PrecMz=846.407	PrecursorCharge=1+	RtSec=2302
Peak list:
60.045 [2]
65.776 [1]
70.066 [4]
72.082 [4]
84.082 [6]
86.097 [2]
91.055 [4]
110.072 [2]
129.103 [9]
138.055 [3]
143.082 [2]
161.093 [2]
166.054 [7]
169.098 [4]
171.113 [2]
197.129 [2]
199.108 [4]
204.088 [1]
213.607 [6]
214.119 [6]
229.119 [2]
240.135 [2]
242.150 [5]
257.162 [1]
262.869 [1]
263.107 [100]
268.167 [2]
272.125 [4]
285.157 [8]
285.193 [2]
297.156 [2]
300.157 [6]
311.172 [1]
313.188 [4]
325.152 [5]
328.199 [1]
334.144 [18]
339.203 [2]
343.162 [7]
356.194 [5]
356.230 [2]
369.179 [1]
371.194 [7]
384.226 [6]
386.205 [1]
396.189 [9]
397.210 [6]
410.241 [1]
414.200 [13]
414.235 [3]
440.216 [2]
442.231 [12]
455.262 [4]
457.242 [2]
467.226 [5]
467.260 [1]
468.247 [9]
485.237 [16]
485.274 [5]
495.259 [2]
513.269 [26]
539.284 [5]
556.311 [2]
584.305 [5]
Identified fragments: 166.054: y1 +M[Oxidation] | 263.107: y2 +P | 334.144: y3 +A | 143.082: b2 +AA | 242.150: b3 +V | 371.194: b4 +E | 442.231: b5 +A | 513.269: b6 +A | 584.305: b7 +A | 199.108: y2-CH4SO | 495.259: b6-H2O | 414.235: a5 | 485.274: a6 | 556.311: a7 | 169.098: int AP | 171.113: int AV | 214.119: int AAA | 229.119: int VE | 240.135: int AAP | 272.125: int EAA | 300.157: int AVE | 311.172: int AAAP | 343.162: int EAAA | 70.066: imm(P) | 72.082: imm(V)
Proposed peptide: AAVEAAAPM[Oxidation] - 99%
Modified residues: oxidation on M9
Monoisotopic mass: 845.3953 Da
Bonds covered: 7 of 8
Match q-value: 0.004
Protein: MMS19 nucleotide excision repair protein homolog (MMS19, Q96T76)
Protein positions: 5-13
Order taken from the database: none

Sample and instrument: Sample: Homo sapiens. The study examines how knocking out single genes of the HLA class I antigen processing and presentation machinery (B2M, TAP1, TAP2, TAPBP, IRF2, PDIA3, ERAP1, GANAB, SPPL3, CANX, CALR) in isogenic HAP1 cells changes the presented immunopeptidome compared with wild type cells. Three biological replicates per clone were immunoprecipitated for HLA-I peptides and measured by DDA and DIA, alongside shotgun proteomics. Sample details: strain: HAP1; material: cultured cells; extract: HLA class I immunopeptides (W6/32 immunoprecipitation). The samples were not digested with a protease. Run on Q Exactive HF, fragmented with HCD.